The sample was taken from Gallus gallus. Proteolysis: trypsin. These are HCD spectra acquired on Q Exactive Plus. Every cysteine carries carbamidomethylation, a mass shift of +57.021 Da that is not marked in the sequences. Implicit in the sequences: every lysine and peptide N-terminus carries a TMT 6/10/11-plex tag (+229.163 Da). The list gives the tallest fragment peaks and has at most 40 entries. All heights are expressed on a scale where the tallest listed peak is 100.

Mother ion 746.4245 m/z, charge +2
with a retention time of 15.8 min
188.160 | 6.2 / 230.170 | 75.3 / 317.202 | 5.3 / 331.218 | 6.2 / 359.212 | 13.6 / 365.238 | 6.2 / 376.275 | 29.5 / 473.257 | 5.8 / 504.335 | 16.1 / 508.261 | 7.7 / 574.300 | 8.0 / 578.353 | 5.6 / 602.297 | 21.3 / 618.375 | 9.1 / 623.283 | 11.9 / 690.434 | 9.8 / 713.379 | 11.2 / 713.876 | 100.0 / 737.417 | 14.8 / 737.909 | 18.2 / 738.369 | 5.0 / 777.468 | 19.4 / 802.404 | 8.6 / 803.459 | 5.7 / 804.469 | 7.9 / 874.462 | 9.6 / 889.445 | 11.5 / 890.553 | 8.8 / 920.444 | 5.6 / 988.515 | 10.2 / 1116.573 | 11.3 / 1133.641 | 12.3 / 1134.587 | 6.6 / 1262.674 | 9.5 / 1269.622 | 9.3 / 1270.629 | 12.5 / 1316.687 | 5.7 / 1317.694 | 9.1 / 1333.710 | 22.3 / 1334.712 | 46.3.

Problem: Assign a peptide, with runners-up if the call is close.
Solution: ENELSSVQK
Match confidence: 99%
Alternatives: none in contention

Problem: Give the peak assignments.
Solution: {"tag ion": 230.170, "a1": 331.218, "b1": 359.212, "y1": 376.275, "b2": 473.257, "y2": 504.335, "a3": 574.300, "b3": 602.297, "y4": 690.434, "p-H2O++": 737.417, "p-NH3++": 737.909, "y5": 777.468, "b6": 889.445, "y6": 890.553, "b7": 988.515, "b8": 1116.573, "y8": 1133.641}

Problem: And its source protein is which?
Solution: SCY1-like protein 2 (SCYL2, A0A8V0YDP7), residues 681 to 689; number of other genes with the same peptide: 1.

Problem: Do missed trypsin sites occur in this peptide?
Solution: No site was missed.

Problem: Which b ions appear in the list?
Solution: b1, b2, b3, b6, b7 and b8.